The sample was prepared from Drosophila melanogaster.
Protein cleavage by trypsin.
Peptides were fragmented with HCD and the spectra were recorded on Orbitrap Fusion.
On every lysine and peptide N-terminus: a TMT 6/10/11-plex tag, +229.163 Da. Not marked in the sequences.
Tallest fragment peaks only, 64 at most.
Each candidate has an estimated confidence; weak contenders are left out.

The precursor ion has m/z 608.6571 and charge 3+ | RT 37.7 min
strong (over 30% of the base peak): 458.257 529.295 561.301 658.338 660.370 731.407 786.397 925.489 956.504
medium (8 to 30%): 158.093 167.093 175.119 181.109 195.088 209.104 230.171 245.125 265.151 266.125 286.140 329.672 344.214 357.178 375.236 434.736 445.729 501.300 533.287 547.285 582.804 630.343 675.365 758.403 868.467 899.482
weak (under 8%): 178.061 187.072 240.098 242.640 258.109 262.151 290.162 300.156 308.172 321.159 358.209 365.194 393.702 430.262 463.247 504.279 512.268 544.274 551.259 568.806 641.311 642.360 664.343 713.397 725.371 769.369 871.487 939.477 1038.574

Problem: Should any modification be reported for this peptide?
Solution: Negative.

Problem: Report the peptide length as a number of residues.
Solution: Length: 15 residues.

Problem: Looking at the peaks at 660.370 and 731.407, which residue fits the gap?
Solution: Observed 71.037, residue mass 71.037, matched to alanine (A).

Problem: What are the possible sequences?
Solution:
1. NNAEQLGHAVGEISR	99%

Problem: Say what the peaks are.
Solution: 158.093: y1-NH3, 167.093: internal GH-CO, 175.119: y1, 181.109: internal HA-CO, 187.072: internal GE, 195.088: internal GH, 209.104: internal HA, 230.171: tag ion, 240.098: internal EQ-H2O, 245.125: y2-NH3, 258.109: internal EQ, 262.151: y2, 266.125: internal GHA, 286.140: internal VGE, 300.156: internal GEI, 308.172: internal LGH, 344.214: b1, 357.178: internal AVGE, 358.209: y3-NH3, 365.194: internal GHAV, 375.236: y3, 430.262: a2, 434.736: y8²⁺, 458.257: b2, 463.247: y9²⁺, 501.300: a3, 504.279: y4, 512.268: b3-NH3, 529.295: b3, 544.274: y5-NH3, 547.285: b8²⁺, 561.301: y5, 582.804: b9²⁺, 630.343: a4, 641.311: b4-NH3, 642.360: y6-H2O, 658.338: b4, 660.370: y6, 713.397: y7-H2O, 725.371: b12²⁺, 731.407: y7, 758.403: a5, 769.369: b5-NH3, 786.397: b5, 868.467: y8, 871.487: a6, 899.482: b6, 925.489: y9, 939.477: b7-NH3, 956.504: b7, 1038.574: y10

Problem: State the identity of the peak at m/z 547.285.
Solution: The m/z 547.285 peak is b8²⁺, meaning the first 8 residues (NNAEQLGH), charge 2+.

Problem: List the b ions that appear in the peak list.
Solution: b1, b2, b3, b4, b5, b6, b7, b8, b9 and b12.